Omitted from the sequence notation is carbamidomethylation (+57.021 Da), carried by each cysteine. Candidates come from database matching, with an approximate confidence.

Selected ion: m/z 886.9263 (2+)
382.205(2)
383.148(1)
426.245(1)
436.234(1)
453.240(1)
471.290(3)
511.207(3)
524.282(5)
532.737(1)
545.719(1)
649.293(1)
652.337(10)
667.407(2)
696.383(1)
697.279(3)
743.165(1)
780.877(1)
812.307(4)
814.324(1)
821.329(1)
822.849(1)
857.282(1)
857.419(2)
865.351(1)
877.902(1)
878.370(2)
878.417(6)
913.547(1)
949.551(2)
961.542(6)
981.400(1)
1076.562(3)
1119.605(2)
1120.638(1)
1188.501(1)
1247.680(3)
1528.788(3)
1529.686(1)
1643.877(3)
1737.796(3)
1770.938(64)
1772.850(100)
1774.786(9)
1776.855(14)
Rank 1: MNHQWDPAPQPLNPK (fairly confident)
Formula: C79H117N23O22S | From protein: Phosphate transporter (Amuc_1634, B2UM10) | Stretches of unproven order: M1-H3, P7-P11, L12-N13, P14-K15
Fragment annotation: precursor+ = 1772.850, precursor-NH3++ = 878.417, y9+ = 961.542, b6+ = 812.307, b4+ = 511.207, b5+ = 697.279, y10+ = 1076.562, y4+ = 471.290, b13+ = 1529.686, b3+ = 383.148, b10-NH3+ = 1188.501

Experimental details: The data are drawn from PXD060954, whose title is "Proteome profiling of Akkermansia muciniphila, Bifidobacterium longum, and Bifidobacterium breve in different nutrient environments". organism=Akkermansia muciniphila ATCC BAA-835. Experimental condition: strain: ATCC BAA-835; treatment: monoculture; medium: BHI base medium; material: cell pellet; time: 24 h. The peptides come from proteins digested with trypsin. For these measurements the instrument was timsTOF Pro.